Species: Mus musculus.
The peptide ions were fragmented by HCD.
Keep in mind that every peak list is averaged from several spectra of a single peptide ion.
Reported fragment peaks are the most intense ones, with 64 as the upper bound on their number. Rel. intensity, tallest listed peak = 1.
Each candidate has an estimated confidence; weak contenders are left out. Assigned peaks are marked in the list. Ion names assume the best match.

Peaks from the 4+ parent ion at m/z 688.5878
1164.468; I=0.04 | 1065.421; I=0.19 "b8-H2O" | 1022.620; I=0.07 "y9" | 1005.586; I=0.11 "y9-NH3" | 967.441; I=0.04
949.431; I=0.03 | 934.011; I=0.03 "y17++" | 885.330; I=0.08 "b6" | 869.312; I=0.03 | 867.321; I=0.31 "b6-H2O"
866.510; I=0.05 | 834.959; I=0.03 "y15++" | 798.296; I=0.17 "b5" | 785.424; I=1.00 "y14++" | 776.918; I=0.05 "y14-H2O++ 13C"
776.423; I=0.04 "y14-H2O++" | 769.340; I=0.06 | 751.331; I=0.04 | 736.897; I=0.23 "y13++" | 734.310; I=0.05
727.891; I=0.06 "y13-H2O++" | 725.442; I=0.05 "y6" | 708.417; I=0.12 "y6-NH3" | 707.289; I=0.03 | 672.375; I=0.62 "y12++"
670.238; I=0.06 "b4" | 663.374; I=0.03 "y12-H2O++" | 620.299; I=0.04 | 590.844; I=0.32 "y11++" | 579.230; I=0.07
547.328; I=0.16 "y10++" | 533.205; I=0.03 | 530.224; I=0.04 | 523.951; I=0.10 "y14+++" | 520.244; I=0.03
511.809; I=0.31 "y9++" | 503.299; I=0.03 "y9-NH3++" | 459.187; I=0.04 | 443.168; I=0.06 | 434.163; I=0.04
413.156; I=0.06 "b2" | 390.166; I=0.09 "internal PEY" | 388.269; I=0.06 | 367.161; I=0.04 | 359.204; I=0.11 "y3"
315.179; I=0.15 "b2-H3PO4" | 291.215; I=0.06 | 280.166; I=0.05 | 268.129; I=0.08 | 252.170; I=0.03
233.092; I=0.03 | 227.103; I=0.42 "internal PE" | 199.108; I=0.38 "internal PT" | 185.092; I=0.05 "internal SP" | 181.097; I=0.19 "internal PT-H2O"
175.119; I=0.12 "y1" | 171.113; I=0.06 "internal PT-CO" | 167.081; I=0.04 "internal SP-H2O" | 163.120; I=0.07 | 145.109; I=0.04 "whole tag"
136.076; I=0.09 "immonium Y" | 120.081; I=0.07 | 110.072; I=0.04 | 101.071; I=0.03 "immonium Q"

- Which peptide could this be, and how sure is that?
  (+144.10)-TS(+79.97)PC(+57.02)QSPTVPEYSAPSLPIRPSR, probable, 90% or (+144.10)-T(+79.97)SPC(+57.02)QSPTVPEYSAPSLPIRPSR, unlikely, 10%

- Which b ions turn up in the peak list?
  b2, b4, b5 and b6.

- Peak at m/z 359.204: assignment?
  The ion y3 accounts for m/z 359.204: the last 3 residues (PSR), charge 1+.

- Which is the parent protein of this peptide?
  Synaptojanin-1 (Synj1, Q8CHC4), residues 1048 to 1070.